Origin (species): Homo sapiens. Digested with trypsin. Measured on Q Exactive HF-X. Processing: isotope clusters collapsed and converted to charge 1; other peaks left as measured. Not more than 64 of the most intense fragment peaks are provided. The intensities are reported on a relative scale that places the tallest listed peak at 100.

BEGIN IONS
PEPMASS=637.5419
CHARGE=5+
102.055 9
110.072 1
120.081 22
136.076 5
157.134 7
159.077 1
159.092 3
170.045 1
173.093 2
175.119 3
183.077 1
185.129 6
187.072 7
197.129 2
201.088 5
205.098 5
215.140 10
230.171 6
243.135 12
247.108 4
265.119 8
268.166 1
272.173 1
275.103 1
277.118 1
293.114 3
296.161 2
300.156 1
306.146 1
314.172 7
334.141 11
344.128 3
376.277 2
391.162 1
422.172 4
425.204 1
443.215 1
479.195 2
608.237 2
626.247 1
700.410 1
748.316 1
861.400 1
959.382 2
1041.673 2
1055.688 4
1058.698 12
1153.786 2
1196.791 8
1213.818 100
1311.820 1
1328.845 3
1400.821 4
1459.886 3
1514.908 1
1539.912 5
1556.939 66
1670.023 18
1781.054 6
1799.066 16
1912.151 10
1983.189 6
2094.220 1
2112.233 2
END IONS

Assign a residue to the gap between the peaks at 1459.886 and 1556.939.
They sit 97.053 apart, and that matches proline (P) (residue mass 97.053).

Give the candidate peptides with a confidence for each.
EYFGEFGEIEAIELPMDPK(tmt)LNK(tmt)R (confidence 99%)

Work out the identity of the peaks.
175.119 (y1), 1213.818 (y6), 1328.845 (y7), 1459.886 (y8), 1556.939 (y9), 1670.023 (y10), 1799.066 (y11), 1912.151 (y12), 1983.189 (y13), 2112.233 (y14), 293.114 (b2), 626.247 (b5), 959.382 (b8), 1196.791 (y6-NH3), 1311.820 (y7-NH3), 1539.912 (y9-NH3), 1781.054 (y11-H2O), 2094.220 (y14-H2O), 275.103 (b2-H2O), 422.172 (b3-H2O), 479.195 (b4-H2O), 608.237 (b5-H2O), 102.055 (a1), 265.119 (a2), 157.134 (internal AI-CO), 159.077 (internal GE-CO), 173.093 (internal EA-CO), 183.077 (internal EA-H2O), 185.129 (internal AI), 187.072 (internal GE), 201.088 (internal EA), 205.098 (internal FG), 215.140 (internal EI-CO), 243.135 (internal EI), 277.118 (internal EF), 296.161 (internal IEA-H2O), 300.156 (internal GEI), 314.172 (internal IEA), 334.141 (internal FGE), 344.128 (internal PMD), 391.162 (internal GEFG), 443.215 (internal EIEA), 120.081 (imm. F), 136.076 (imm. Y), 230.171 (whole tag)

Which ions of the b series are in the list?
b2, b5 and b8.

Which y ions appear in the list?
y1, y6, y7, y8, y9, y10, y11, y12, y13 and y14.

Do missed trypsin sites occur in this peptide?
2, located after K19 and K22.

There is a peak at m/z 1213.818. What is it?
The annotation at m/z 1213.818 is y6, which stands for the last 6 residues (PKLNKR), charge 1+.